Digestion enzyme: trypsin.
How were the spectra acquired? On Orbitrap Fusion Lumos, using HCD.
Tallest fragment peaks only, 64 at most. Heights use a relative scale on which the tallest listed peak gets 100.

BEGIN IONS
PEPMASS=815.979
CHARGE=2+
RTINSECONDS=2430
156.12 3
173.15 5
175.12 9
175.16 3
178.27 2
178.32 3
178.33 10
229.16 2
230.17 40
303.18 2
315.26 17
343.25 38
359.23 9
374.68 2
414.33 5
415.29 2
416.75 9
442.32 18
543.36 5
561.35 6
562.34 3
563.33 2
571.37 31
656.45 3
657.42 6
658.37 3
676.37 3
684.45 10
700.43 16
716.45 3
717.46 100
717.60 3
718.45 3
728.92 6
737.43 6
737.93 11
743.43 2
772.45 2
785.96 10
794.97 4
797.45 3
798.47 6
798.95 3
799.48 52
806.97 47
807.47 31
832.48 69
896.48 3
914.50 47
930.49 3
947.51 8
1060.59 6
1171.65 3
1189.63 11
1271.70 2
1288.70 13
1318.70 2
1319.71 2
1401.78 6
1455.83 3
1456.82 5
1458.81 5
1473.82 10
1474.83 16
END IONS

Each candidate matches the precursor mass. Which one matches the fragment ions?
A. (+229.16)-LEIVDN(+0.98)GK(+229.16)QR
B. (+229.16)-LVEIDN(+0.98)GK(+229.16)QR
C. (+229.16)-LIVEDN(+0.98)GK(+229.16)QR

B
Matched b and y ions stand at 13 for A, 16 for B and 13 for C.

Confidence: firm
What each peak is: y1+ = 175.12, cleaved tag = 230.17, y2+ = 303.18, a1+ = 315.26, b1+ = 343.25, a2+ = 414.33, GK(+229.16) internal = 415.29, y5++ = 416.75, b2+ = 442.32, b3+ = 571.37, a4+ = 656.45, N(+0.98)GK(+229.16)Q internal = 658.37, b4+ = 684.45, y4-NH3+ = 700.43, y4+ = 717.46, b9++ = 728.92, b5+ = 799.48, precursor-H2O++ = 806.97, precursor-NH3++ = 807.47, y5+ = 832.48, b6-H2O+ = 896.48, b6+ = 914.50, y6-NH3+ = 930.49, y6+ = 947.51, y7+ = 1060.59, y8+ = 1189.63, y9+ = 1288.70